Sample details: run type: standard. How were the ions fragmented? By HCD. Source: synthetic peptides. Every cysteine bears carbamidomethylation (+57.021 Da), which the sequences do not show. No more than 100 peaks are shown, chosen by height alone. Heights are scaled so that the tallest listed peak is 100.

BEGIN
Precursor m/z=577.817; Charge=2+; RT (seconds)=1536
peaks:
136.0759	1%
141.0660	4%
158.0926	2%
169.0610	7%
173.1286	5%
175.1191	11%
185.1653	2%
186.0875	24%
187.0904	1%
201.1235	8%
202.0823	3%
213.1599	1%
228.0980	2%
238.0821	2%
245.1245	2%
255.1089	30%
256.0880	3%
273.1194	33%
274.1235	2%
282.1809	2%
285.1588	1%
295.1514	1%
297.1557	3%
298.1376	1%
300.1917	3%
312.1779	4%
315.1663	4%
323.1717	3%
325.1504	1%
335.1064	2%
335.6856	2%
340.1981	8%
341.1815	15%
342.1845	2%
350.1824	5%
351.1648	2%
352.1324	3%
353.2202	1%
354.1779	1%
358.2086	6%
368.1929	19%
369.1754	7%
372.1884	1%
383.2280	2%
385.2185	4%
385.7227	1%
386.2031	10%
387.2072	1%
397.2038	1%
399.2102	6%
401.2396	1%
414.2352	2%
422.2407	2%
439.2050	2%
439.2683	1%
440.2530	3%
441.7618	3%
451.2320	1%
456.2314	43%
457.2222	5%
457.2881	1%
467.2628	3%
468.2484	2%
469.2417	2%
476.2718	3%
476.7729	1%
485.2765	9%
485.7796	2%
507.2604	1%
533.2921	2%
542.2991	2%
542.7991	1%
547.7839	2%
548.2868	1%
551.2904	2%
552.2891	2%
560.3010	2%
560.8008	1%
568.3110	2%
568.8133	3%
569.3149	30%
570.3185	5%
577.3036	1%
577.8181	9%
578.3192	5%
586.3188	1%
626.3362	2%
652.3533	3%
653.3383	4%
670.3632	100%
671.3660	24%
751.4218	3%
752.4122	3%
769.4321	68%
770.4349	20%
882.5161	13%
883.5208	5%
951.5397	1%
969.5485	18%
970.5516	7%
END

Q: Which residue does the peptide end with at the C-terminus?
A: The residue is arginine (R).

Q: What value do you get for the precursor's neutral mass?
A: 1153.619 Da. Working: subtract the proton mass 1.00728 from the m/z, then multiply by 2.

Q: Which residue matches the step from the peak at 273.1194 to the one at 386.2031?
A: That is a gap of 113.0837, so it matches leucine or isoleucine (L/I) (residue mass 113.0841).

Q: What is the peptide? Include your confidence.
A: ANSLVTLGSHR - firm, 99%

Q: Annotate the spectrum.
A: a2 at 158.0926 | b2-17 at 169.0610 | internal SL-28 at 173.1286 | y1 at 175.1191 | internal LV-28 at 185.1653 | b2 at 186.0875 | b2 isotope at 187.0904 | internal SL at 201.1235 | internal NS at 202.0823 | internal LV at 213.1599 | a3 at 245.1245 | b3-18 at 255.1089 | b3 at 273.1194 | b3 isotope at 274.1235 | internal SLV-18 at 282.1809 | y5^2 at 285.1588 | y2-17 at 295.1514 | internal NSL-18 at 297.1557 | internal SLV at 300.1917 | y2 at 312.1779 | internal NSL at 315.1663 | y6^2 at 335.6856 | a4 at 358.2086 | b4-18 at 368.1929 | b4-17 at 369.1754 | y7^2 at 385.2185 | y7^2 isotope at 385.7227 | b4 at 386.2031 | b4 isotope at 387.2072 | y3 at 399.2102 | internal SLVT at 401.2396 | internal NSLV at 414.2352 | y4-17 at 439.2050 | y8^2 at 441.7618 | y4 at 456.2314 | b5-18 at 467.2628 | b5-17 at 468.2484 | y9-18^2 at 476.2718 | y9-18^2 isotope at 476.7729 | b5 at 485.2765 | y10-18^2 at 533.2921 | y10^2 at 542.2991 | y10^2 isotope at 542.7991 | b6-18 at 568.3110 | prec-18^2 at 568.8133 | y5 at 569.3149 | y5 isotope at 570.3185 | prec^2 at 577.8181 | prec^2 isotope at 578.3192 | b6 at 586.3188 | y6-18 at 652.3533 | y6-17 at 653.3383 | y6 at 670.3632 | y6 isotope at 671.3660 | y7-18 at 751.4218 | y7-17 at 752.4122 | y7 at 769.4321 | y7 isotope at 770.4349 | y8 at 882.5161 | y8 isotope at 883.5208 | y9-18 at 951.5397 | y9 at 969.5485 | y9 isotope at 970.5516

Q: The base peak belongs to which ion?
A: The ion y6 accounts for m/z 670.3632: the last 6 residues (TLGSHR), charge 1+.

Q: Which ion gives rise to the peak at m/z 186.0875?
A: The ion b2 gives the peak at m/z 186.0875; it corresponds to the first 2 residues (AN), charge 1+.

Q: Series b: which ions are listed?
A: b2, b3, b4, b5 and b6.